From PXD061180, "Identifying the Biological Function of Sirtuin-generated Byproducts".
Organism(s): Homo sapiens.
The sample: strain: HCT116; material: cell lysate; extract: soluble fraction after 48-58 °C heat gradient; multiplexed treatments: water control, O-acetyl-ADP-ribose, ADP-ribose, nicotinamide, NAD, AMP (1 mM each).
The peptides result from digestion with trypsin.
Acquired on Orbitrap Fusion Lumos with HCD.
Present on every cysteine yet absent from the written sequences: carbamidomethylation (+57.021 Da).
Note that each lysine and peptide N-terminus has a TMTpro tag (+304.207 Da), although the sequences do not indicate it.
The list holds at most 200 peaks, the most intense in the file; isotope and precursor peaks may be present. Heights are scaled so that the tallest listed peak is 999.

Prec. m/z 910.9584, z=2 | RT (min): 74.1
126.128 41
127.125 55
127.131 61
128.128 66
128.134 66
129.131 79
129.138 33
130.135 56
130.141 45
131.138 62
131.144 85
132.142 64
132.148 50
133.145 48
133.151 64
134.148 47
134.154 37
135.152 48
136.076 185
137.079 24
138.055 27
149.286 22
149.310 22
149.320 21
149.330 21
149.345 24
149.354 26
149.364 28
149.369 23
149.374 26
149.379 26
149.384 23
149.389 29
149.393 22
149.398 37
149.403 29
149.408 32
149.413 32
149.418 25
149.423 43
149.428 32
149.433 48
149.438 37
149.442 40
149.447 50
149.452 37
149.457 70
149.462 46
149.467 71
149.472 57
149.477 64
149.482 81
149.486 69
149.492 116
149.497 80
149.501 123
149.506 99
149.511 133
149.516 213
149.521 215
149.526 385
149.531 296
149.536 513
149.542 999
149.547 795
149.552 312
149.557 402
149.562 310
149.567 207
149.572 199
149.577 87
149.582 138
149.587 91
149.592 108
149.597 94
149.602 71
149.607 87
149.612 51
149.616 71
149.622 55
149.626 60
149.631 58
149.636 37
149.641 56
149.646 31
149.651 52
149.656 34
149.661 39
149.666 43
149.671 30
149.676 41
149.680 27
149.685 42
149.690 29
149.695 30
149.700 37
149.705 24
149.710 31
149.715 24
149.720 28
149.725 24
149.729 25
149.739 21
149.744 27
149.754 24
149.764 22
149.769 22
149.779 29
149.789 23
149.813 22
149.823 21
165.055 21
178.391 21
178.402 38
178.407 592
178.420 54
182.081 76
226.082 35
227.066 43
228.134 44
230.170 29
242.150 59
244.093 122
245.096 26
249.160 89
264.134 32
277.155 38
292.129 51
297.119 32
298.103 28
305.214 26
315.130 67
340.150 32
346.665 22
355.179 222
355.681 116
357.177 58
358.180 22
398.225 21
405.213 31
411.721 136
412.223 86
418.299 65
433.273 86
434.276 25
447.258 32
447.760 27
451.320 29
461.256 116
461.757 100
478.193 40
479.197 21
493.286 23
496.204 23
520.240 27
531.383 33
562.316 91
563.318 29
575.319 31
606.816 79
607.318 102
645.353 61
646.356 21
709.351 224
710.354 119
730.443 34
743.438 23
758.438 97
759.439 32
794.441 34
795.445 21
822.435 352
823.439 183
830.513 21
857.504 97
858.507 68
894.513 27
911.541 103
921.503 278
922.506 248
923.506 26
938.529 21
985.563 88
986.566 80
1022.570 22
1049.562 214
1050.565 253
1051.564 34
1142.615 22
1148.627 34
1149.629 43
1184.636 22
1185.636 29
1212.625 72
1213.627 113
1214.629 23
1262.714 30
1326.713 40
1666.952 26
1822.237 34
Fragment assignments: 182.081 y1 | 496.204 y4 | 433.273 b1 | 562.316 b2 | 709.351 b3 | 822.435 b4 | 921.503 b5 | 1049.562 b6 | 1212.625 b7 | 478.193 y4-18 | 645.353 b3-64 | 758.438 b4-64 | 857.504 b5-64 | 985.563 b6-64 | 1148.627 b7-64 | 794.441 a4 | 1184.636 a7 | 136.076 imm Y | 305.214 whole tag | 126.128 tag reporter | 127.125 tag reporter | 127.131 tag reporter | 128.128 tag reporter | 128.134 tag reporter | 129.131 tag reporter | 129.138 tag reporter | 130.135 tag reporter | 130.141 tag reporter | 131.138 tag reporter | 131.144 tag reporter | 132.142 tag reporter | 132.148 tag reporter | 133.145 tag reporter | 133.151 tag reporter | 134.148 tag reporter | 134.154 tag reporter | 135.152 tag reporter | 137.079 imm Y isotope | 434.276 b1 isotope | 479.197 y4-18 isotope | 563.318 b2 isotope | 646.356 b3-64 isotope | 710.354 b3 isotope | 759.439 b4-64 isotope | 795.445 a4 isotope | 823.439 b4 isotope | 858.507 b5-64 isotope | 922.506 b5 isotope | 923.506 b5 2nd isotope | 986.566 b6-64 isotope | 1050.565 b6 isotope | 1051.564 b6 2nd isotope | 1149.629 b7-64 isotope | 1185.636 a7 isotope
Potential peptides:
1. QEM(ox)LVQYLQDAY, probability 85%
Monoisotopic mass: 1819.8987 Da | Precursor mass error: +2.0 ppm | Bonds covered: 9 of 11 | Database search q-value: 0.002 | Organism: Homo sapiens | Specificity: one end was not made by the enzyme | Residues whose order the peaks leave open: Q9-A11